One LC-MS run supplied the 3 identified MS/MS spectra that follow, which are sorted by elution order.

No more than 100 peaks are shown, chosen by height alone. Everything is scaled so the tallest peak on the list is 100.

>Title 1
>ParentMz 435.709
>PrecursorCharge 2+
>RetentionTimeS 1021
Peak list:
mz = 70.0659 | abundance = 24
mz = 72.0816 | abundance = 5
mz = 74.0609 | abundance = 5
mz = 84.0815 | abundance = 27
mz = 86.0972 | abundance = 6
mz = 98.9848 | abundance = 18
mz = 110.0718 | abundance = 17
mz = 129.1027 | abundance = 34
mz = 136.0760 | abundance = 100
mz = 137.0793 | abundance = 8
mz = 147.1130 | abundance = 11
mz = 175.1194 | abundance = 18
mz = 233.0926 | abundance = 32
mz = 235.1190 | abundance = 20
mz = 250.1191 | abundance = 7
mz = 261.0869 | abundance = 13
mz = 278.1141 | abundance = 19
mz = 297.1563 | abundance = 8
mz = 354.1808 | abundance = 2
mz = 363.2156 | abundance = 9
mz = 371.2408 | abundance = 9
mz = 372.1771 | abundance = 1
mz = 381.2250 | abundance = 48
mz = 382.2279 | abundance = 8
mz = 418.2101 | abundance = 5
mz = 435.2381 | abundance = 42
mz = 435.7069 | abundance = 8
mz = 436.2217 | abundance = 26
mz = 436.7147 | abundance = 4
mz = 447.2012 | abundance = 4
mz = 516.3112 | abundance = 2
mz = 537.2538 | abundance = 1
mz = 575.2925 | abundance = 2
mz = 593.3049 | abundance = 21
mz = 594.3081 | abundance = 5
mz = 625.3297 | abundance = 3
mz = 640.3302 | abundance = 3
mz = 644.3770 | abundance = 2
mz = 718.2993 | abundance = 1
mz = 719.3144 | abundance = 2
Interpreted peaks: 136.0760 imm(Y) | 381.2250 y3 | 129.1027 y1-H2O | 84.0815 imm(K-NH3) | 70.0659 imm(P) | 593.3049 y5 | 235.1190 PH internal | 278.1141 b2 | 110.0718 imm(H) | 261.0869 b2-NH3 | 147.1130 y1 | 363.2156 y3-H2O | 297.1563 y5++ | 382.2279 y3 isotope | 435.7069 prec++ | 137.0793 imm(Y) isotope | 250.1191 a2 | 594.3081 y5 isotope | 447.2012 PDPH internal | 354.1808 y6++ | 575.2925 y5-H2O
Likeliest peptide: YNPDPHK, fairly high, 90%
Modifications: none
Bond coverage: 4 of 6
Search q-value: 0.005
Protein match: Zinc finger protein 217 (Zfp217, Q3U0X6)
Precursor neutral mass: 869.403 Da

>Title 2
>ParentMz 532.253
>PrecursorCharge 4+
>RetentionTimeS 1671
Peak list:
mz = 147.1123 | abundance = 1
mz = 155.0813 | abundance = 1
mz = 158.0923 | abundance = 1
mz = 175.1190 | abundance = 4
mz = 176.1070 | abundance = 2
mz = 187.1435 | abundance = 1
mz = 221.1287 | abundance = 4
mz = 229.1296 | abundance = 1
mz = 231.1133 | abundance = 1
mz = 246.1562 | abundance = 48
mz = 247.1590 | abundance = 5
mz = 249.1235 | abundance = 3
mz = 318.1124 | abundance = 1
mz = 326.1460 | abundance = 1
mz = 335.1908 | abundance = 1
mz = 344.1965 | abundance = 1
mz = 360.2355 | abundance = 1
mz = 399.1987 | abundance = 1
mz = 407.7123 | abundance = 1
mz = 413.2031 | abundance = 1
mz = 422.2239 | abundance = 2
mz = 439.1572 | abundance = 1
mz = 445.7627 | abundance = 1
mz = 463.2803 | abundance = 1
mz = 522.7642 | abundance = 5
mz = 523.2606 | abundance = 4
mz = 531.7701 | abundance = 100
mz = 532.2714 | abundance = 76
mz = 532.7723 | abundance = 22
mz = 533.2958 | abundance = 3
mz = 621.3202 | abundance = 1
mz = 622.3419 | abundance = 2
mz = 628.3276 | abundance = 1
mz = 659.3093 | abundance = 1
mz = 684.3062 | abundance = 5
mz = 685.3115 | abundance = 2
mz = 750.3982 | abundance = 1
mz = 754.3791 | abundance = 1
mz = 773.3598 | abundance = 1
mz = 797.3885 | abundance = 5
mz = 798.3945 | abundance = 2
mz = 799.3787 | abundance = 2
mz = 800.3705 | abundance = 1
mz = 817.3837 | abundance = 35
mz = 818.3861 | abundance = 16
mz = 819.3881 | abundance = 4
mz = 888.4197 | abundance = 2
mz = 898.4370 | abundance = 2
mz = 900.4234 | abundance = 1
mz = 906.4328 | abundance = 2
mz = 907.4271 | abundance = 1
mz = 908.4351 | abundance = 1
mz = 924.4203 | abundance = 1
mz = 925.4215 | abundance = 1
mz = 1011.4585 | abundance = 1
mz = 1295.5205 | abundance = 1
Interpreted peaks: 684.3062 y13++ | 888.4197 b8 | 147.1123 y1 | 628.3276 b6 | 621.3202 y6 | 924.4203 y9 | 1011.4585 y10 | 925.4215 y9 isotope
Likeliest peptide: SKPLSDMELNSSSEDSKGSK, fairly high, 90%
Modifications: none
Bond coverage: 7 of 19
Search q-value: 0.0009
Precursor neutral mass: 2124.983 Da

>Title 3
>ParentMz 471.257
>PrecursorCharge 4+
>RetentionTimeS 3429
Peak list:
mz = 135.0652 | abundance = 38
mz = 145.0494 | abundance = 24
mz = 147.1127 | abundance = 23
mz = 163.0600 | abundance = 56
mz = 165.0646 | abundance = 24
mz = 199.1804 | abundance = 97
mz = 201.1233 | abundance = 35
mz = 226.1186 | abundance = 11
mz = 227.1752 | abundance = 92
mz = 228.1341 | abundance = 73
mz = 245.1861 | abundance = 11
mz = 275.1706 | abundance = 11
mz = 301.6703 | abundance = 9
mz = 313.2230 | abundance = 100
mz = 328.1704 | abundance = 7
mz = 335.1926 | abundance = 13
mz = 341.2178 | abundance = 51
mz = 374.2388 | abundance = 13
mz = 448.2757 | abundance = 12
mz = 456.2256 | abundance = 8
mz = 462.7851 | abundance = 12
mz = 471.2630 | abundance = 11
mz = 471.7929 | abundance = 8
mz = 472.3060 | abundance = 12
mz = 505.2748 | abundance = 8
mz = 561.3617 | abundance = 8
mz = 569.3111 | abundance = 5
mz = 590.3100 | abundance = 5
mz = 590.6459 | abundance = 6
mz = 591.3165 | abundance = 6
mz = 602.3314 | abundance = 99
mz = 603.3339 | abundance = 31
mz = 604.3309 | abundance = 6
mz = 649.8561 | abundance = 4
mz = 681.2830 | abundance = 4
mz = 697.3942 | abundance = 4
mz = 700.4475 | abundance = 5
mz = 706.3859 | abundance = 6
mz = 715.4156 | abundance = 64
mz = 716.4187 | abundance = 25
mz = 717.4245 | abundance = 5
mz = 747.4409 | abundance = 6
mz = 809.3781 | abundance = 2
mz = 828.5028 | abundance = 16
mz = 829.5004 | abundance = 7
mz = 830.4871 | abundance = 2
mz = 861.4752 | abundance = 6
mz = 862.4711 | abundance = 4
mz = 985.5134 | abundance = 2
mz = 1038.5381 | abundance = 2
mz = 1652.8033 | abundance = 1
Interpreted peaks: 201.1233 a2 | 147.1127 y1 | 335.1926 y3 | 448.2757 y4 | 561.3617 y5 | 861.4752 y7 | 590.6459 y15+++ isotope | 706.3859 y12++ | 747.4409 y6 | 590.3100 y15+++ | 862.4711 y7 isotope
Likeliest peptide: LDIEHGEKVNWLLSTK, fairly high, 90%
Modifications: none
Bond coverage: 8 of 15
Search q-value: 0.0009
Protein match: WD repeat-containing protein 53 (Wdr53, Q9DB94)
Precursor neutral mass: 1880.999 Da
Probably mixed in: ILLPMVQK [z=2] - 227.1752 b2 | 275.1706 y2 | 374.2388 y3 | 602.3314 y5 | 715.4156 y6 | 828.5028 y7

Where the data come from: Species: Mus musculus. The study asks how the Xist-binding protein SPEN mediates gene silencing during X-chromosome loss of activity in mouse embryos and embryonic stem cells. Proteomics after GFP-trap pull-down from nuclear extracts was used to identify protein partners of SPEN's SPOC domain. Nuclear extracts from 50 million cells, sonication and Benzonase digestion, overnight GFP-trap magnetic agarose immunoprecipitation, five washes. The sample: material: nuclear extract; extract: GFP-trap immunoprecipitate. The digestion used trypsin. Mass spectrometer: Q Exactive HF-X. Fragmentation method: HCD.